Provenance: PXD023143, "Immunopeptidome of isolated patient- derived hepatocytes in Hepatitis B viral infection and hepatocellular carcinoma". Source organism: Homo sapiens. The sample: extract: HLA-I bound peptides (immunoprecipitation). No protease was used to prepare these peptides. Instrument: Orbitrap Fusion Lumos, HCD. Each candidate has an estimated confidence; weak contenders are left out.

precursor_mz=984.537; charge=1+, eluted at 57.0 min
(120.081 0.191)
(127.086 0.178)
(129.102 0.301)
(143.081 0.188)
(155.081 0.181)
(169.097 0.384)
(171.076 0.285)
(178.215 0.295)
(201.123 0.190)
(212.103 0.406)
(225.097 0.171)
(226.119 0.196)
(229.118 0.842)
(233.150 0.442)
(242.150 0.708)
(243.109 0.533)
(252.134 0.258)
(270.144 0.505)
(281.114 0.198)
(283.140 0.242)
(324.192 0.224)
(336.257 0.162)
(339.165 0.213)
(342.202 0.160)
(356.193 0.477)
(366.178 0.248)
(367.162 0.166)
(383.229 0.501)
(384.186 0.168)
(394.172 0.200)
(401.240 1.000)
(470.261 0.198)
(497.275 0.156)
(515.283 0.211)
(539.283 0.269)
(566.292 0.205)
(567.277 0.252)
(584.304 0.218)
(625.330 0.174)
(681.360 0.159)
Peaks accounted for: 201.12 -> a2, 229.12 -> b2, 233.15 -> y2, 252.13 -> internal-PAT-18, 270.14 -> internal-PAT, 283.14 -> internal-NPA, 342.20 -> b3, 356.19 -> internal-IQN, 383.23 -> y4-18, 384.19 -> internal-NPAT, 401.24 -> y4, 470.26 -> b4, 497.28 -> y5-18, 515.28 -> y5, 566.29 -> b5-18, 567.28 -> b5-17, 584.30 -> b5, 625.33 -> y6-18, 681.36 -> b6
ID: EVIQNPATI
Posterior probability: 99%
Also possible: -
Modifications: none
Chemical formula: C43H73N11O15
Intensity explained: 53%
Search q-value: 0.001
Neutral mass: 983.530 Da